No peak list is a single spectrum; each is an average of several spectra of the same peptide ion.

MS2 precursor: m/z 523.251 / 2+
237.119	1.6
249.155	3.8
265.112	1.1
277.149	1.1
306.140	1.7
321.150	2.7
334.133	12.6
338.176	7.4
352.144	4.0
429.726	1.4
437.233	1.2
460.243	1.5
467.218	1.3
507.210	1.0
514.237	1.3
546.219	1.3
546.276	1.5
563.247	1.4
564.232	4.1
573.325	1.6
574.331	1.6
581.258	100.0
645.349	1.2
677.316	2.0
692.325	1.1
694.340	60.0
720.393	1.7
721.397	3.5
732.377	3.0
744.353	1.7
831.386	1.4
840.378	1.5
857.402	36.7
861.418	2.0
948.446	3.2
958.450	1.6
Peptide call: STYIGGEYR
Estimated confidence: 0.99
Elemental formula: C46H68N12O16 | Matched intensity: 89% | Bond coverage: 6 of 8 | Residues the ladder does not order: Y8-R9
Assigned peaks: 237.119 (internal TY-CO), 249.155 (internal YI-CO), 265.112 (internal TY), 277.149 (internal YI), 321.150 (y2-NH3), 334.133 (b3-H2O), 338.176 (y2), 352.144 (b3), 467.218 (y3), 507.210 (y4-NH3), 514.237 (precursor-H2O 2+), 563.247 (y5-H2O), 564.232 (y5-NH3), 581.258 (y5), 677.316 (y6-NH3), 694.340 (y6), 840.378 (y7-NH3), 857.402 (y7), 958.450 (y8)

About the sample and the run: Organism(s): Zea mays. The experiment used CID for fragmentation.